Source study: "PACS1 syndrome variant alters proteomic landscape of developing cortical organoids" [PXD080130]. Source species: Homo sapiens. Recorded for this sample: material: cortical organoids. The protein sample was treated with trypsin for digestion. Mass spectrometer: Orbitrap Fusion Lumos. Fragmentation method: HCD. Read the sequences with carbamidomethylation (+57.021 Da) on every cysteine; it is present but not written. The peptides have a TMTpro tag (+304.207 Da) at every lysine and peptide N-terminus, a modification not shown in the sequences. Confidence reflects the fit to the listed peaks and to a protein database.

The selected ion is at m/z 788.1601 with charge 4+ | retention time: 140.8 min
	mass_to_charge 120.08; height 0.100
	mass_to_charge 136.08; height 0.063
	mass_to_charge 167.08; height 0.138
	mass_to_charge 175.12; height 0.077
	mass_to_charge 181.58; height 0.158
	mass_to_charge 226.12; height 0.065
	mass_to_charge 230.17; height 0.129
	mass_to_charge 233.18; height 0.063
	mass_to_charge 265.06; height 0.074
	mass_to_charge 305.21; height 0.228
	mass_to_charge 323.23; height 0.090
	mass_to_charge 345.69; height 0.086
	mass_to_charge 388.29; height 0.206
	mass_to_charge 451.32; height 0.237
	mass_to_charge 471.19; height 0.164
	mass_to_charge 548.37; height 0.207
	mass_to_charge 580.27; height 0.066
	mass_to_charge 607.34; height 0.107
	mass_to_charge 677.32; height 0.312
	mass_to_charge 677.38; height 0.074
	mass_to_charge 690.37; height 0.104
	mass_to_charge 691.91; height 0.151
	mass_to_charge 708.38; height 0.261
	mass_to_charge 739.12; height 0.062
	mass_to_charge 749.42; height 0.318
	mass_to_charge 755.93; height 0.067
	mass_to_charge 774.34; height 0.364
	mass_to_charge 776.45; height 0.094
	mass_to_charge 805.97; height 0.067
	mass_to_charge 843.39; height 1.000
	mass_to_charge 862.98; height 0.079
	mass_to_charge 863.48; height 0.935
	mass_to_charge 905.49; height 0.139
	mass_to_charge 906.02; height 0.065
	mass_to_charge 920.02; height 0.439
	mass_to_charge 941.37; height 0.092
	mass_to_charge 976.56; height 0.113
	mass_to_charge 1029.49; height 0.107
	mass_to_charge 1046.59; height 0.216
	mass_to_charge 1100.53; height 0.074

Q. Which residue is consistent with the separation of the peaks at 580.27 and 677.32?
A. The gap is 97.05, which matches proline (P), residue mass 97.05.

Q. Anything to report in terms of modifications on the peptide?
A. Reportable modification: yes; phosphorylation on S17.

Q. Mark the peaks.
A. 175.12 is y1, 580.27 is y6, 677.32 is y7, 941.37 is y9, 471.19 is y9^2+, 607.34 is b3, 708.38 is b4, 691.91 is b7^2+, 749.42 is b8^2+, 805.97 is b9^2+, 863.48 is b10^2+, 920.02 is b11^2+, 976.56 is b12^2+, 843.39 is y9-H3PO4, 1029.49 is y11-H3PO4, 1100.53 is y12-H3PO4, 690.37 is b4-H2O, 1046.59 is b14-H2O^2+, 265.06 is PS(ph) internal, 677.38 is EKD internal, 776.45 is KDLD internal, 305.21 is tag ion

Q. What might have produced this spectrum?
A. TSNTLEKDLDLLASVPS(ph)PSSSGSR (99%)

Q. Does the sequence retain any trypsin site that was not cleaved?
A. 1 in total, after K7.